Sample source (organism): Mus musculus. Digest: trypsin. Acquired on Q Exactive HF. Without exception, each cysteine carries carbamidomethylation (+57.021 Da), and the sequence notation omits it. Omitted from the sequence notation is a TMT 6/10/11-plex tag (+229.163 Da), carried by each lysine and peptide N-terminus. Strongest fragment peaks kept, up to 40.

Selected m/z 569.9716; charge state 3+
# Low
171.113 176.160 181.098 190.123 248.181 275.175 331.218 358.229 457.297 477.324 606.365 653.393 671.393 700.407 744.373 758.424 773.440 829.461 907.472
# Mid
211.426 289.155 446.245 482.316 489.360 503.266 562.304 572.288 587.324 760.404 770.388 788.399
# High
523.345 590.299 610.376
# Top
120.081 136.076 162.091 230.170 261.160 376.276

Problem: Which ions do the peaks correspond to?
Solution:
ion	m/z
immonium F	120.081
immonium Y	136.076
whole tag	230.170
b1	331.218
y1	376.276
b2	446.245
b3	503.266
y2	523.345
a4	562.304
b4-H2O	572.288
b4	590.299
y3	610.376
a6	760.404
b6-H2O	770.388
y4	773.440
b6	788.399

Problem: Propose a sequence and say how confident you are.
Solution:
1) TDGSPTFYSFK, confident, 99%

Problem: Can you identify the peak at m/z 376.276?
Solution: m/z 376.276 is assigned as y1, that is, the last residue (K), charge 1+.

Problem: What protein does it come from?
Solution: Kininogen-1 (Kng1, O08677), residues 65 to 75.

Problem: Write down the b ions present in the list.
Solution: b1, b2, b3, b4 and b6.

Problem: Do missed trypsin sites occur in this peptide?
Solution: No missed cleavages.